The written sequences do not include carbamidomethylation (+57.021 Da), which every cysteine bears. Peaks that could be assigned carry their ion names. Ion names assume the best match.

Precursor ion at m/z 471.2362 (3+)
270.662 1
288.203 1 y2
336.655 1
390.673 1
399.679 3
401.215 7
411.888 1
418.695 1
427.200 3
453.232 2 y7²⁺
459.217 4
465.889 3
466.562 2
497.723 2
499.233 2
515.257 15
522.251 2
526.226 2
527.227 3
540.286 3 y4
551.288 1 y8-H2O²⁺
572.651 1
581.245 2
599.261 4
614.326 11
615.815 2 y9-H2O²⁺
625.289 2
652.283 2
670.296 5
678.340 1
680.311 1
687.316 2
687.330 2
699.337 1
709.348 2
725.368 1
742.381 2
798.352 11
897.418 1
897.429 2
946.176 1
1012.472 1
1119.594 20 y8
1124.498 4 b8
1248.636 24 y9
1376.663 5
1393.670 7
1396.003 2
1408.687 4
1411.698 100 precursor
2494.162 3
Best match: YEK[+86.0368]EVHHDIR
Match confidence: 90%
Also possible: none in contention
Modified residues: hydroxyisobutyrylation on K3 | Calculated monoisotopic mass: 1410.6892 Da | Error: -1.7 ppm | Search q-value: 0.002 | Protein match: Coxsackievirus and adenovirus receptor homolog (Cxadr, P97792) | Protein positions: 269-278 | Species: Mus musculus | Measured neutral mass: 1410.687 Da | Residues whose order the peaks leave open: E4-H6, H7-D8, I9-R10

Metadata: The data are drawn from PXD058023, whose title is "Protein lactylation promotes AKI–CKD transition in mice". Sample species: Mus musculus. Conditions of this sample: material: kidney. Proteolysis: trypsin. Instrument = timsTOF Pro. Charge deconvolution was applied to those fragments whose charge was readable.